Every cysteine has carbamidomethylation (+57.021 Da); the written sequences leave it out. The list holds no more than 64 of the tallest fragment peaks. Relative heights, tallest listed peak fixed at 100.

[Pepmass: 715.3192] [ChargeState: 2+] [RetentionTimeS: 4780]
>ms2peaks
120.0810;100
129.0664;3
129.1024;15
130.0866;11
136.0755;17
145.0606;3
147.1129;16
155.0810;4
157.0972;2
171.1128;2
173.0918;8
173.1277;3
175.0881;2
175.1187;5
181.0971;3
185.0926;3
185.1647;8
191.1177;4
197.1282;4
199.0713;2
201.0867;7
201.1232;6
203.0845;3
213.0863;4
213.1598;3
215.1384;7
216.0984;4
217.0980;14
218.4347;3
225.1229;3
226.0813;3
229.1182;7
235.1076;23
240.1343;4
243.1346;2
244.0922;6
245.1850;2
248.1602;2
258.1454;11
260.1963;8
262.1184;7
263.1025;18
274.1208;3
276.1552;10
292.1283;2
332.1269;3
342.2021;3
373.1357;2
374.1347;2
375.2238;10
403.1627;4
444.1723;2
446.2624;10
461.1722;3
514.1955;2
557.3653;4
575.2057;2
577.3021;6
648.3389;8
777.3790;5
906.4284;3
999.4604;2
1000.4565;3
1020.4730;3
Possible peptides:
#1 FDFNEEAMAVEK (confidence 0.99)
Mods: none; Elemental formula: C63H92N14O22S; Error: +0.5 ppm; Backbone bonds with an ion: 10 of 11; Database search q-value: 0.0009; Protein match: Transaldolase (KXV57_004093, A0A229WKR4); Residues: 288-299; Organism: Aspergillus fumigatus
Fragment assignments: y1 at 147.1129 | y2 at 276.1552 | y3 at 375.2238 | y4 at 446.2624 | y5 at 577.3021 | y6 at 648.3389 | y7 at 777.3790 | y8 at 906.4284 | y9 at 1020.4730 | b2 at 263.1025 | y1-H2O at 129.1024 | y1-NH3 at 130.0866 | y2-H2O at 258.1454 | a2 at 235.1076 | internal-AV at 171.1128 | internal-EA-CO at 173.0918 | internal-AM-CO at 175.0881 | internal-EA at 201.0867 | internal-VE-CO at 201.1232 | internal-AM at 203.0845 | internal-NE-CO at 216.0984 | internal-NE-H2O at 226.0813 | internal-VE at 229.1182 | internal-NE at 244.0922 | internal-FN at 262.1184 | internal-AMA at 274.1208 | internal-EAM at 332.1269 | internal-NEE at 373.1357 | internal-EAMA at 403.1627 | internal-NEEA at 444.1723 | internal-EEAM at 461.1722 | imm(F) at 120.0810

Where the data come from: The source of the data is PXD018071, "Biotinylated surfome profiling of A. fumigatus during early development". Species sampled: Aspergillus fumigatus CEA10. Sample conditions: strain: CEA10; extract: SDS buffer extract. The digestion used trypsin. Recorded on Q Exactive HF.